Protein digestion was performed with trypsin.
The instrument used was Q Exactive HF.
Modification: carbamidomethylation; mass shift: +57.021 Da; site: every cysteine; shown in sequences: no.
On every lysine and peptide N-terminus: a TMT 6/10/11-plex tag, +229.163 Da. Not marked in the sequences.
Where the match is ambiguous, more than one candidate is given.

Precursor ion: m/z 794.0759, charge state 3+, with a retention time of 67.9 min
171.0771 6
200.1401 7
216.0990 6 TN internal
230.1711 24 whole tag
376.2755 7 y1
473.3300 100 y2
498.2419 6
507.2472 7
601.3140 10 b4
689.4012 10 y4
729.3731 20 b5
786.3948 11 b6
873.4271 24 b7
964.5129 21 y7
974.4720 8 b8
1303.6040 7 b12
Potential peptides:
#1 GQGEQGSTGGTNISSTSEPK (secure)
Mods: only the fixed ones
Molecular formula: C91[13C]8H164N26[15N]2O39
Precursor mass error: +5.8 ppm
Bond coverage: 10 of 19
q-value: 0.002